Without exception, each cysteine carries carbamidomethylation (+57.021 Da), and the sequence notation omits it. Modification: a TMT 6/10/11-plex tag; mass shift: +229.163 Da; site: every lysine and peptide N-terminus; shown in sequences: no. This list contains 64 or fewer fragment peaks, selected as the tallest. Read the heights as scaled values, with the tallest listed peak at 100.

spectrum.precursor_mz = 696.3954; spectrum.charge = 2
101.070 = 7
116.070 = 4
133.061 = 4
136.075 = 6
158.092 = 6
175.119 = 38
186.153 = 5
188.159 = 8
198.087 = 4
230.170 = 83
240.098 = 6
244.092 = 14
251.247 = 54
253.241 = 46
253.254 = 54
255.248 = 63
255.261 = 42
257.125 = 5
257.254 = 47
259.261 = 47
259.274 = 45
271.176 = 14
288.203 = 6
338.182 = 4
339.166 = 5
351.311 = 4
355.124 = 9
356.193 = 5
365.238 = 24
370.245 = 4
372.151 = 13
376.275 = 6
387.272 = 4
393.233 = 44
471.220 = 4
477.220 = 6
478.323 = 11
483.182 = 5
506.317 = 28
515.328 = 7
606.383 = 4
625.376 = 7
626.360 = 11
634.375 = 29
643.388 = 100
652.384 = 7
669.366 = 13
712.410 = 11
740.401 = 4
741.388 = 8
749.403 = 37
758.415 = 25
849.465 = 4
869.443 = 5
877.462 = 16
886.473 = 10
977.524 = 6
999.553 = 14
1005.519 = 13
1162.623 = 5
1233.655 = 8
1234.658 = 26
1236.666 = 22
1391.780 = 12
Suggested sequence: YIQN[Deamidated]QQVIR
Est. probability: 99%
Alternative assignments: none
Formula: C59[13C]4H103N16[15N]O18 | Precursor mass error: -0.7 ppm | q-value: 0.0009 | Protein match: Uncharacterized protein (MGAL_10B016697, A0A8B6FPE6) | Protein positions: 153-161 | Precursor neutral mass: 1390.776 Da | Stretches of unproven order: none
Fragment annotation: 175.119 = y1 | 288.203 = y2 | 387.272 = y3 | 515.328 = y4 | 643.388 = y5 | 758.415 = y6 | 886.473 = y7 | 999.553 = y8 | 393.233 = b1 | 506.317 = b2 | 634.375 = b3 | 749.403 = b4 | 877.462 = b5 | 1005.519 = b6 | 158.092 = y1-NH3 | 271.176 = y2-NH3 | 370.245 = y3-NH3 | 626.360 = y5-NH3 | 741.388 = y6-NH3 | 869.443 = y7-NH3 | 365.238 = a1 | 478.323 = a2 | 606.383 = a3 | 849.465 = a5 | 977.524 = a6 | 1391.780 = parent | 356.193 = internal QQV | 372.151 = internal QN[Deamidated]Q | 471.220 = internal N[Deamidated]QQV | 101.070 = imm Q | 136.075 = imm Y | 230.170 = tag ion

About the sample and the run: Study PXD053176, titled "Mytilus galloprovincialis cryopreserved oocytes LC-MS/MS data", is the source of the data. The biological source of the sample is Mytilus galloprovincialis. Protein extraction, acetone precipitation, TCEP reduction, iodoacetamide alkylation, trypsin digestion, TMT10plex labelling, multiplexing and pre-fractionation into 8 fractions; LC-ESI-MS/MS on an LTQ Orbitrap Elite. Recorded for this sample: material: oocytes; multiplexed conditions: seawater control, DMSO 1.5 M, ethylene glycol 1.5 M, each cryoprotectant with flash freezing or monitored slow freezing; fraction: 3. Enzymatic digestion was performed using trypsin. Acquisition was done on LTQ Orbitrap Elite.